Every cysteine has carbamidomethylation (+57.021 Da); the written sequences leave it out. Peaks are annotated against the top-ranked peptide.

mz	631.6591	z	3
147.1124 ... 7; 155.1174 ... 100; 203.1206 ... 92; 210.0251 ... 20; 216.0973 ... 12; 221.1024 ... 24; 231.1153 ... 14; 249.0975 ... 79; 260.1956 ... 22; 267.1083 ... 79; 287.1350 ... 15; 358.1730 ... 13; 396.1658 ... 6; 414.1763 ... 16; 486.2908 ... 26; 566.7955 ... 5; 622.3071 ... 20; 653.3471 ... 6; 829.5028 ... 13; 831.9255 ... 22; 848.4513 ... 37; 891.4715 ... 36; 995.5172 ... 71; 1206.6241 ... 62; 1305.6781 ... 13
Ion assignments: 147.1124 is y_1 | 203.1206 is a_2 | 231.1153 is b_2 | 287.1350 is internal TNA | 358.1730 is internal TNAA | 653.3471 is y_12^2 | 831.9255 is y_16^2 | 891.4715 is y_8 | 1206.6241 is y_11 | 1305.6781 is y_12
Sequences that fit: {"VMTNAAVSEVTEDGLKTK": 0.90}
PTMs: none; Monoisotopic mass: 1891.9561 Da; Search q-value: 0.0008; Source protein: NADH dehydrogenase (ndh, Q88Q70); Residues: 240-257; Taxon: Pseudomonas putida; Precursor neutral mass: 1891.955 Da; Residues whose order the peaks leave open: V1-M2, T3-A6, S8-V10, T11-T17

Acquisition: The analysed material came from Pseudomonas putida KT2440. Conditions of this sample: strain: PaW85 (KT2440 isogenic); material: whole cells; genotype: wild type; medium: M9 glucose + casamino acids; time: mid-log phase. Peptides were produced with trypsin as the protease. Measurements were performed with LTQ Orbitrap XL as the instrument.